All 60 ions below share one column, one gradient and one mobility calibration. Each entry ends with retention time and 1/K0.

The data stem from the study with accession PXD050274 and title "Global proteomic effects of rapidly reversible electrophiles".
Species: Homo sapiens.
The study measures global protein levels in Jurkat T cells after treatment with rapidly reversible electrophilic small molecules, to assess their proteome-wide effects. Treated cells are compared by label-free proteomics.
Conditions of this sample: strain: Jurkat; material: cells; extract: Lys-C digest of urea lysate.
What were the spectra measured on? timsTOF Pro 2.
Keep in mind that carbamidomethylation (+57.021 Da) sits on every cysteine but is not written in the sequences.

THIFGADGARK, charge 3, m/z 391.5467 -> 1/K0 0.725, RT 16.1 min
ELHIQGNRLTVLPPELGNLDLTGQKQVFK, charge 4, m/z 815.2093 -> 1/K0 1.057, RT 39.6 min
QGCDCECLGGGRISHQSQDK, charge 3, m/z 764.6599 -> 1/K0 0.904, RT 16.6 min
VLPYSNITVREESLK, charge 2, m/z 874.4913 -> 1/K0 1.131, RT 30.1 min
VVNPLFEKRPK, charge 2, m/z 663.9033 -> 1/K0 0.969, RT 19.6 min
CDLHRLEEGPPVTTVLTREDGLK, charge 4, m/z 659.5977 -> 1/K0 0.967, RT 31.8 min
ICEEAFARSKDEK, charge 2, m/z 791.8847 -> 1/K0 1.071, RT 17.6 min
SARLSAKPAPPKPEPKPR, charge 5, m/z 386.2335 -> 1/K0 0.746, RT 14.6 min
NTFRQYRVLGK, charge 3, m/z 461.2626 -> 1/K0 0.739, RT 21.2 min
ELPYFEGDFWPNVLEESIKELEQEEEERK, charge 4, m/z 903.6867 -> 1/K0 1.048, RT 55.0 min
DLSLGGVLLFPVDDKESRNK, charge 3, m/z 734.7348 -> 1/K0 0.960, RT 42.0 min
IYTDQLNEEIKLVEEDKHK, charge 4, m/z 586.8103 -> 1/K0 0.832, RT 32.4 min
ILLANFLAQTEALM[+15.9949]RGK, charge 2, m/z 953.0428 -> 1/K0 1.231, RT 43.9 min
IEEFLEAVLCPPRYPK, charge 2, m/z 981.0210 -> 1/K0 1.219, RT 42.4 min
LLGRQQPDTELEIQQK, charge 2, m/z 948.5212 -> 1/K0 1.130, RT 25.8 min
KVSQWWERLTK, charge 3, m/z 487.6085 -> 1/K0 0.748, RT 29.7 min
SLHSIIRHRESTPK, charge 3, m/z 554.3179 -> 1/K0 0.816, RT 14.0 min
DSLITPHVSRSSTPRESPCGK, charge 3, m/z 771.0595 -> 1/K0 0.982, RT 20.6 min
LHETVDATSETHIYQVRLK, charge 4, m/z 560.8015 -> 1/K0 0.840, RT 25.9 min
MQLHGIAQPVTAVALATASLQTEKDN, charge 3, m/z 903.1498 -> 1/K0 1.169, RT 41.4 min
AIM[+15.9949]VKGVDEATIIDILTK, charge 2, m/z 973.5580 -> 1/K0 1.198, RT 44.5 min
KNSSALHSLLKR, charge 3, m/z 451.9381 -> 1/K0 0.771, RT 37.2 min
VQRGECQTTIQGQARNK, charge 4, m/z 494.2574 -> 1/K0 0.789, RT 13.4 min
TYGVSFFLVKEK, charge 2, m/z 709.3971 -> 1/K0 1.054, RT 36.1 min
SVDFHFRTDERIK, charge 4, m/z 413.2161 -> 1/K0 0.724, RT 24.9 min
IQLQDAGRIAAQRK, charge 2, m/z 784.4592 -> 1/K0 1.069, RT 22.7 min
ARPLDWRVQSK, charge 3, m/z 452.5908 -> 1/K0 0.776, RT 21.6 min
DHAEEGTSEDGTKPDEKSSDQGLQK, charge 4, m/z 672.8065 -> 1/K0 0.902, RT 14.1 min
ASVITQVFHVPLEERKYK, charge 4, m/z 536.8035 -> 1/K0 0.811, RT 32.4 min
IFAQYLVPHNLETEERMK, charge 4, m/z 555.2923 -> 1/K0 0.829, RT 33.6 min
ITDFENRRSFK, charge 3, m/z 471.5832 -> 1/K0 0.755, RT 19.6 min
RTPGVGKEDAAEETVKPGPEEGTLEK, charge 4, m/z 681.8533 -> 1/K0 0.922, RT 20.7 min
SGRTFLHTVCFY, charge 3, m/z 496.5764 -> 1/K0 0.752, RT 33.1 min
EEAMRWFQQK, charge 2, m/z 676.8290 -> 1/K0 0.960, RT 28.3 min
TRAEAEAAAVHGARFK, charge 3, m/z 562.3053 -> 1/K0 0.893, RT 17.6 min
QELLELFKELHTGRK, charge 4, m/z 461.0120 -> 1/K0 0.787, RT 35.5 min
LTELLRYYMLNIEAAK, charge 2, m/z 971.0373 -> 1/K0 1.190, RT 43.7 min
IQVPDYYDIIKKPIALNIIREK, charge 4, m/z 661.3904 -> 1/K0 0.924, RT 41.0 min
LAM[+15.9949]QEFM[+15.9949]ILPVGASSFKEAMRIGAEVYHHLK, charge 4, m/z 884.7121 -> 1/K0 1.101, RT 50.2 min
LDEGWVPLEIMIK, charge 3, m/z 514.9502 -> 1/K0 0.809, RT 49.1 min
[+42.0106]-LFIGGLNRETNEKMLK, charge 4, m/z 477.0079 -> 1/K0 0.808, RT 37.8 min
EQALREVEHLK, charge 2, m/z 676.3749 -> 1/K0 0.979, RT 21.1 min
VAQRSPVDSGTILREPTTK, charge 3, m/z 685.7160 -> 1/K0 0.963, RT 23.5 min
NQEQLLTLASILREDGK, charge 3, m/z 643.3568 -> 1/K0 0.920, RT 41.5 min
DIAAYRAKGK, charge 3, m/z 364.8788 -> 1/K0 0.711, RT 14.7 min
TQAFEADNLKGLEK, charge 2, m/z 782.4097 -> 1/K0 1.064, RT 27.3 min
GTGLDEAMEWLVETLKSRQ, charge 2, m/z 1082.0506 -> 1/K0 1.268, RT 53.9 min
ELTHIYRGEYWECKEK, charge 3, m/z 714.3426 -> 1/K0 0.959, RT 24.0 min
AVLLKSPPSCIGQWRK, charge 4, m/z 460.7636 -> 1/K0 0.775, RT 28.1 min
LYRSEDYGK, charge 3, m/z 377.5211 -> 1/K0 0.730, RT 15.7 min
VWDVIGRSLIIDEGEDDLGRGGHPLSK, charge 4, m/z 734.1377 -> 1/K0 0.971, RT 37.4 min
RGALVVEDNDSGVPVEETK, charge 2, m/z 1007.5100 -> 1/K0 1.158, RT 25.5 min
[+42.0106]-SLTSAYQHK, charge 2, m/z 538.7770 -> 1/K0 0.880, RT 22.7 min
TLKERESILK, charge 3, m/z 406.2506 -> 1/K0 0.770, RT 17.7 min
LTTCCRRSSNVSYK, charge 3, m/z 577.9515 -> 1/K0 0.812, RT 14.4 min
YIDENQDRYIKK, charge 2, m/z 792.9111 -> 1/K0 1.014, RT 18.2 min
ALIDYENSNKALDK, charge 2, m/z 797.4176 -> 1/K0 1.073, RT 25.7 min
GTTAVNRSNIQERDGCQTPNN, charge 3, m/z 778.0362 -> 1/K0 0.878, RT 16.8 min
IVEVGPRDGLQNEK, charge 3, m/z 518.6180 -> 1/K0 0.810, RT 22.2 min
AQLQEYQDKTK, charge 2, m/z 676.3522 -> 1/K0 0.984, RT 16.4 min